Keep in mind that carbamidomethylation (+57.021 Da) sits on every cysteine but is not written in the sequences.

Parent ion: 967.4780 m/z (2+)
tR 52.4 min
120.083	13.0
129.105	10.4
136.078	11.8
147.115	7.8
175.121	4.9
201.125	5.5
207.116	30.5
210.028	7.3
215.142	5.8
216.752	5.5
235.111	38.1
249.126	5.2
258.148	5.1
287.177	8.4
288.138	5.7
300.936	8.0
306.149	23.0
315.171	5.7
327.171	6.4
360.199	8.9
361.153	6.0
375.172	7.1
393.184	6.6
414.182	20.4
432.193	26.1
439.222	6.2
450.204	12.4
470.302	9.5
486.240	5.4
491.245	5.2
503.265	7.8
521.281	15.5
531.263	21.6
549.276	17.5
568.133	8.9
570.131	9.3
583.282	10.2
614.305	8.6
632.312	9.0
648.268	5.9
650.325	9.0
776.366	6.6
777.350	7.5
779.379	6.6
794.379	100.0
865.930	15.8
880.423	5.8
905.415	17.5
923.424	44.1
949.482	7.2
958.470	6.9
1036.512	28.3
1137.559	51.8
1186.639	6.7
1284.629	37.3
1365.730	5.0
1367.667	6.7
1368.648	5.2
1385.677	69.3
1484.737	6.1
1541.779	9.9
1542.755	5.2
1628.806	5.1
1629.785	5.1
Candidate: SFASGVTFTIEPNGSYEK (almost certain)
Chemical formula: C87H128N20O30 | Calculated mass: 1932.9105 Da | Explained intensity: 80% | Bonds covered: 13 of 17 | Observed mass: 1932.941 Da | Residues whose order the peaks leave open: S1-F2, P12-N13, G14-S15, Y16-E17
Peak assignments:
120.083	13.0 = imm(F)
129.105	10.4 = y1-18
136.078	11.8 = imm(Y)
147.115	7.8 = y1
175.121	4.9 = n/a
201.125	5.5 = internal VT
207.116	30.5 = a2
210.028	7.3 = n/a
215.142	5.8 = internal TI
216.752	5.5 = n/a
235.111	38.1 = b2
249.126	5.2 = internal TF
258.148	5.1 = y2-18
287.177	8.4 = n/a
288.138	5.7 = b3-18
300.936	8.0 = n/a
306.149	23.0 = b3
315.171	5.7 = internal ASGV
327.171	6.4 = n/a
360.199	8.9 = n/a
361.153	6.0 = n/a
375.172	7.1 = b4-18
393.184	6.6 = b4
414.182	20.4 = n/a
432.193	26.1 = b5-18
439.222	6.2 = y3
450.204	12.4 = b5
470.302	9.5 = n/a
486.240	5.4 = n/a
491.245	5.2 = n/a
503.265	7.8 = n/a
521.281	15.5 = a6
531.263	21.6 = b6-18
549.276	17.5 = b6
568.133	8.9 = n/a
570.131	9.3 = n/a
583.282	10.2 = y5
614.305	8.6 = n/a
632.312	9.0 = b7-18
648.268	5.9 = internal PNGSYE
650.325	9.0 = b7
776.366	6.6 = y7-18
777.350	7.5 = y7-17
779.379	6.6 = b8-18
794.379	100.0 = y7
865.930	15.8 = n/a
880.423	5.8 = n/a
905.415	17.5 = y8-18
923.424	44.1 = y8
949.482	7.2 = n/a
958.470	6.9 = p-18^2
1036.512	28.3 = y9
1137.559	51.8 = y10
1186.639	6.7 = n/a
1284.629	37.3 = y11
1365.730	5.0 = n/a
1367.667	6.7 = y12-18
1368.648	5.2 = y12-17
1385.677	69.3 = y12
1484.737	6.1 = y13
1541.779	9.9 = y14
1542.755	5.2 = n/a
1628.806	5.1 = y15
1629.785	5.1 = n/a

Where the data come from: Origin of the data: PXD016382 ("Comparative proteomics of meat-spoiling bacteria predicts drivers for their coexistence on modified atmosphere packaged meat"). Conditions of this sample: material: bacterial cells; medium: meat simulation medium; time: exponential growth phase. Cleavage enzyme: trypsin. Precursors were fragmented using HCD; instrument: Q Exactive HF-X.